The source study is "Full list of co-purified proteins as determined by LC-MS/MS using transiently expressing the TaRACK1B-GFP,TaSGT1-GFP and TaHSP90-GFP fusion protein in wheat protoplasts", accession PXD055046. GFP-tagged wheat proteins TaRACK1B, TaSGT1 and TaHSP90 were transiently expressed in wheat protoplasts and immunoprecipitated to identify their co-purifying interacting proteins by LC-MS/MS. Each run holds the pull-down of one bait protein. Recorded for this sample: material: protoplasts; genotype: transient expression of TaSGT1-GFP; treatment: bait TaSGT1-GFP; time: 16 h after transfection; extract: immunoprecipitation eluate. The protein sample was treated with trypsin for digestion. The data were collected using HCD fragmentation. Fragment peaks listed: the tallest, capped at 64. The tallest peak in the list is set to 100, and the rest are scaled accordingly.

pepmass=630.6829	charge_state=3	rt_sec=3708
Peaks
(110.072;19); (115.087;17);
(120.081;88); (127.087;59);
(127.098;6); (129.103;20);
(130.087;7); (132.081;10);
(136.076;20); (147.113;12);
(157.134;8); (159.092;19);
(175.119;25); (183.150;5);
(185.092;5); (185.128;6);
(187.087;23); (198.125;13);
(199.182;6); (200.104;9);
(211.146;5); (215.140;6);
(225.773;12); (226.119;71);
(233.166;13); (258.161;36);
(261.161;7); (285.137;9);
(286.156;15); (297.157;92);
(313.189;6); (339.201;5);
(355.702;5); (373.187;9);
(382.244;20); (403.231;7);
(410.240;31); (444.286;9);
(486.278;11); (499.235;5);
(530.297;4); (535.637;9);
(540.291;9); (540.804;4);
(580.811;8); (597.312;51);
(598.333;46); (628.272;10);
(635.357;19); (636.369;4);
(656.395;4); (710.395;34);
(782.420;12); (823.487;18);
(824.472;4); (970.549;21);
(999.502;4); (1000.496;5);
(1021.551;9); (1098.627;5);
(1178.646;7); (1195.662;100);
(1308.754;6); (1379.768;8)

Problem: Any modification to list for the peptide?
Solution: No, none to report.

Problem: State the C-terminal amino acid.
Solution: Arginine, i.e. R.

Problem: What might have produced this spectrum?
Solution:
#1 VWPQAIPQFLIGHLDR 99%

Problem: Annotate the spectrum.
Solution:
- 175.119: y1+
- 403.231: y3+
- 540.291: y4+
- 597.312: y5+
- 710.395: y6+
- 355.702: y6++
- 823.487: y7+
- 970.549: y8+
- 1195.662: y10+
- 598.333: y10++
- 1308.754: y11+
- 535.637: y14+++
- 286.156: b2+
- 540.804: y9-H2O++
- 258.161: a2+
- 157.134: internal AI-CO
- 183.150: internal IP-CO
- 185.128: internal AI
- 198.125: internal PQ-CO
- 200.104: internal QA
- 211.146: internal IP
- 226.119: internal PQ
- 233.166: internal FL-CO
- 261.161: internal FL
- 297.157: internal PQA
- 313.189: internal QAI
- 339.201: internal IPQ
- 373.187: internal PQF
- 410.240: internal PQAI
- 635.357: internal PQAIPQ
- 110.072: immonium H
- 120.081: immonium F
- 159.092: immonium W